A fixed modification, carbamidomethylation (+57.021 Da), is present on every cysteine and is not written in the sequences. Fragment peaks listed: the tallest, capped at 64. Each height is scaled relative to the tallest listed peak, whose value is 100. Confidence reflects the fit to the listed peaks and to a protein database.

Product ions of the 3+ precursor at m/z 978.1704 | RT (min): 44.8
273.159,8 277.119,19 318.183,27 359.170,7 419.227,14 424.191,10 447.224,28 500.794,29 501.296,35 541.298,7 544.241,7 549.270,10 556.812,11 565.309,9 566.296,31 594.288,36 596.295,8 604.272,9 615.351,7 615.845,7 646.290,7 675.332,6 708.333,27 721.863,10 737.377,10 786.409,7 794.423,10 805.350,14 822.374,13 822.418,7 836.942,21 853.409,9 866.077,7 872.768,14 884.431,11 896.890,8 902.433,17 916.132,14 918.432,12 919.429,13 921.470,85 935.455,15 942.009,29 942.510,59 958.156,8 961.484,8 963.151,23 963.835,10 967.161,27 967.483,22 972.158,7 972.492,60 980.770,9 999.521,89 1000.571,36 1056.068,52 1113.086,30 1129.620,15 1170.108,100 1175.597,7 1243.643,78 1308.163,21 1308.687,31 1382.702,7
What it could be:
1. GLFEFNNLDPISIDEVEPWTEIVKK (90%)
PTMs: none
Elemental formula: C136H206N30O42
Share of listed intensity explained: 73%
Cleavages seen: 11 of 24
Precursor neutral mass: 2931.489 Da
Stretches of unproven order: G1-L2, P10-I11, S12-V16, P18-K25
Ions assigned:
1170.108,y20 2+
999.521,y17 2+
921.470,y23 3+
1243.643,y21 2+
972.492,precursor-NH3 3+
942.510,y16 2+ isotope
1056.068,y18 2+
1000.571,y8
594.288,b5
501.296,y8 2+ isotope
566.296,a5
1113.086,y19 2+
500.794,y8 2+
942.009,y16 2+
447.224,b4
318.183,b3
708.333,b6
836.942,y14 2+
1308.163,y22 2+
277.119,internal FE
1129.620,y9
935.455,b8
419.227,a4
805.350,b7-NH3
919.429,b8-NH3 isotope
822.374,b7
918.432,b8-NH3
565.309,y9 2+
972.158,precursor-H2O 3+

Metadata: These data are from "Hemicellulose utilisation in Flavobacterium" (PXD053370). Source organism: Flavobacterium sp. F52. Experimental condition: strain: DSM2064 (UW101); material: whole cells; medium: minimal A medium with xyloglucan. Proteins were digested with trypsin. The experiment used Orbitrap Fusion as its mass spectrometer.